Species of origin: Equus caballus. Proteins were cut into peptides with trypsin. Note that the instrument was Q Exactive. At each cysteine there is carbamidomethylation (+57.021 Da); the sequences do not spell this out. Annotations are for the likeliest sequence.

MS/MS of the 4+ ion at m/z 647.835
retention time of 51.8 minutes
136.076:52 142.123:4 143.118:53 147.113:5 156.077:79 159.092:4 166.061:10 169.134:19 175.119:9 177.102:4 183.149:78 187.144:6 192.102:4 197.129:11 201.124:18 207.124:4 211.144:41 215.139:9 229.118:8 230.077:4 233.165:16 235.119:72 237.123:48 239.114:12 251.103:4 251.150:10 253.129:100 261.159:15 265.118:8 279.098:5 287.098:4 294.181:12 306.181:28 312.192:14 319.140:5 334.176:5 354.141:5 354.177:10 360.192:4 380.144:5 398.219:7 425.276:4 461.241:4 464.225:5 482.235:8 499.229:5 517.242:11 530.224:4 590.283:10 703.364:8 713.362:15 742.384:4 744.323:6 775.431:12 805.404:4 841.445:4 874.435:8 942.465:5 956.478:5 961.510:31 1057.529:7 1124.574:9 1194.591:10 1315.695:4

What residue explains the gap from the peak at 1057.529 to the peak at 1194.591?
The interval measures 137.062 and matches histidine (H), residue mass 137.059.

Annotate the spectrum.
136.076  Y immonium
156.077  y1
169.134  int. PV-28
183.149  a2
187.144  int. IT-28
197.129  int. PV
211.144  b2
215.139  int. IT
230.077  int. DN
233.165  int. FL-28
235.119  y2-18
237.123  int. TY-28
239.114  int. HT
251.103  int. YD-28
251.150  int. IH
253.129  y2
261.159  int. FL
265.118  int. TY
279.098  int. YD
287.098  int. DNG
294.181  int. PIT-18
312.192  int. PIT
319.140  int. NGF
354.141  int. HTD
354.177  y3
360.192  int. PVY
380.144  int. TYD
398.219  int. FIH
425.276  b4
461.241  int. PVYT
482.235  int. HTDK
499.229  y4-18
517.242  y4
590.283  int. PITYD
703.364  b6
713.362  y6
874.435  b8
956.478  y8
1057.529  y9
1194.591  y10

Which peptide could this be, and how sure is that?
  IPITYDNGFLFIHTDKPVYTPH	0.95

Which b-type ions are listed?
b2, b4, b6 and b8.